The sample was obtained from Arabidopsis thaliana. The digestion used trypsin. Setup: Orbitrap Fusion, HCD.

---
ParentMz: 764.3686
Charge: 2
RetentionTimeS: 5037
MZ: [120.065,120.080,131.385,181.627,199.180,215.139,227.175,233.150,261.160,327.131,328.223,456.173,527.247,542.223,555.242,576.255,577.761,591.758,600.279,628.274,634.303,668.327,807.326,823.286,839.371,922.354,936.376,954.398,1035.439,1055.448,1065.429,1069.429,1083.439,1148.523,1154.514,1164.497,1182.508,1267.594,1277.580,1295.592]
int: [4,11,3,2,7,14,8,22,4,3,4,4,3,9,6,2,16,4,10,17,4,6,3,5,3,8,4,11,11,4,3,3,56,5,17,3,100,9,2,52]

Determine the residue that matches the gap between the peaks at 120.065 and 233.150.
Taking the difference yields 113.085, in agreement with leucine or isoleucine (L/I), residue mass 113.084.

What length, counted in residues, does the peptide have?
A total of 14 residues.

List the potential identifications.
#1 FLDDHPGGDEVILT (prob. 99%)

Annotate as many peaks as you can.
120.065 [y1]; 120.080 [imm(F)]; 199.180 [internal IL-CO]; 215.139 [y2-H2O]; 227.175 [internal IL]; 233.150 [y2]; 261.160 [b2]; 327.131 [internal PGGD]; 328.223 [y3-H2O]; 456.173 [internal PGGDE]; 542.223 [b10(2+)]; 555.242 [internal PGGDEV]; 591.758 [b11(2+)]; 600.279 [a5]; 628.274 [b5]; 839.371 [b8]; 954.398 [b9]; 1055.448 [a10]; 1065.429 [b10-H2O]; 1083.439 [b10]; 1154.514 [a11]; 1164.497 [b11-H2O]; 1182.508 [b11]; 1267.594 [a12]; 1277.580 [b12-H2O]; 1295.592 [b12]

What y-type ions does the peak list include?
y1 and y2.

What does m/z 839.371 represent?
m/z 839.371 represents b8, namely the first 8 residues (FLDDHPGG), charge 1+.